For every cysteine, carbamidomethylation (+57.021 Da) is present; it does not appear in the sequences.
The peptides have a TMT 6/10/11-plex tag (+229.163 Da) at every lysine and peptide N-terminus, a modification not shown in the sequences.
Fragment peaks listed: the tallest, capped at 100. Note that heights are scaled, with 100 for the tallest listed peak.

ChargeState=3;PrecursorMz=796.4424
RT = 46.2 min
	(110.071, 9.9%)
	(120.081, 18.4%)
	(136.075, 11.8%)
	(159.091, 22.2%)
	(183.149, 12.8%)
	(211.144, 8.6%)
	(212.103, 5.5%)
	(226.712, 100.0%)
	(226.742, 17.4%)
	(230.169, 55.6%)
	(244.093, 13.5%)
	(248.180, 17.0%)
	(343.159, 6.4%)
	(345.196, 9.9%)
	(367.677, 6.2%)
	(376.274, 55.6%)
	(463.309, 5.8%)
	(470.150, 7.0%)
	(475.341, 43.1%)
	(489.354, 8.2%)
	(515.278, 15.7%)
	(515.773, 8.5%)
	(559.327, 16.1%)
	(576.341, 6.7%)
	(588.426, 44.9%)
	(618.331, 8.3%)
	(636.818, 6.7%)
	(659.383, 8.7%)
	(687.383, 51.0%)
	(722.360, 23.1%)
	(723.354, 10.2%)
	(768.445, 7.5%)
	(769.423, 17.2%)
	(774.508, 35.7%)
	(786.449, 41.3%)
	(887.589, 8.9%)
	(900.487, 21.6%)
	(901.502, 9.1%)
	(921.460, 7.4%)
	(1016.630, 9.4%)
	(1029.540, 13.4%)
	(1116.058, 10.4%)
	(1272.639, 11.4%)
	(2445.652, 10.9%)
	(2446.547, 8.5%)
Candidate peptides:
1) DTLQVNEQDVELWIVK [99%]
Modifications: only the fixed ones
Formula: C102[13C]8H177N23[15N]2O33
Precursor mass error: -4.0 ppm
Backbone bonds with an ion: 12 of 15
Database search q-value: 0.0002
Neutral mass: 2386.305 Da
Assignments:
mz,ion
230.169,cleaved tag
376.274,y1
687.383,b4
588.426,y3
475.341,y2
786.449,b5
774.508,y4
159.091,immonium W
900.487,b6
769.423,b5-NH3
559.327,b3
244.093,int. NE
1029.540,b7
345.196,b1
1016.630,y6
901.502,b6 isotope
887.589,y5
659.383,a4
768.445,b5-H2O
343.159,int. VNE

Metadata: The biological source of the sample is Arabidopsis thaliana. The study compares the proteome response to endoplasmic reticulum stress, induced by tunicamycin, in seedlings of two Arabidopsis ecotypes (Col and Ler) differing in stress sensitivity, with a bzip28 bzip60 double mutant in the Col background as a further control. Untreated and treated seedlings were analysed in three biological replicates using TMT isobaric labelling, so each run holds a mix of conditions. The sample: material: whole seedlings. Protease for the digest: trypsin. Spectra from Q Exactive, fragmentation method HCD.